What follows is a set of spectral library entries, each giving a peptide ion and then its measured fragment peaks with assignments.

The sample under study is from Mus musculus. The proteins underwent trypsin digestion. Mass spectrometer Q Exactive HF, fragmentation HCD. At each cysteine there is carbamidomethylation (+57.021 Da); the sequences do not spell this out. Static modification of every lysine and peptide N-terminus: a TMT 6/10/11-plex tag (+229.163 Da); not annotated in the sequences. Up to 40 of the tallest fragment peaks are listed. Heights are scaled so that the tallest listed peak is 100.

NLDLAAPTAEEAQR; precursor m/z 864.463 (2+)
136.076(13); 158.093(19) y1-NH3;
175.119(67) y1; 176.160(7);
181.097(16) internal-PT-H2O; 188.160(14);
199.108(12) internal-PT; 213.218(73);
230.170(100) tag ion; 230.177(6);
248.181(50); 252.134(12) internal-APT-H2O;
269.125(11); 270.145(7) internal-APT;
286.151(13) y2-NH3; 301.425(29);
316.218(23) a1; 330.130(11) internal-AEE;
344.213(77) b1; 371.192(6) internal-DLAA;
374.215(29) y3; 376.276(15);
392.185(15); 399.187(13) internal-PTAE;
429.303(12) a2; 457.298(6) b2;
503.258(17) y4; 572.324(96) b3;
685.407(31) b4; 756.446(39) b5;
827.483(33) b6; 901.438(23) y8;
973.477(7); 1044.516(16);
1156.593(17) y11; 1157.596(35);
1385.709(6); 1570.784(6);
1571.789(17); 1574.796(11)
P(correct): 99%

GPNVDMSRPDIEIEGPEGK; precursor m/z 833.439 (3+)
136.076(5); 138.055(9);
186.153(11); 188.160(9);
212.103(11) internal-PN; 213.087(10) internal-PD;
227.114(9); 230.170(100) tag ion;
230.176(6); 248.181(24);
259.197(9) a1; 273.213(5);
287.192(25) b1; 301.421(11);
301.432(13); 323.908(9);
345.197(10); 376.275(20) y1;
433.297(49) y2; 455.213(5) internal-PDIE;
498.287(13) b3; 569.362(13) a4;
571.292(11); 587.260(12);
597.356(5) b4; 649.822(19) b10^2+;
659.392(20) y4; 712.383(43) b5;
716.414(46) y5; 843.422(5) b6;
845.456(11) y6; 891.947(9) b14^2+;
958.540(12) y7; 1069.528(5) b8-NH3;
1144.513(5); 1171.088(12);
1172.590(10); 1200.664(10) y9;
1281.609(5) b10-NH3; 2190.066(4)
P(correct): 99%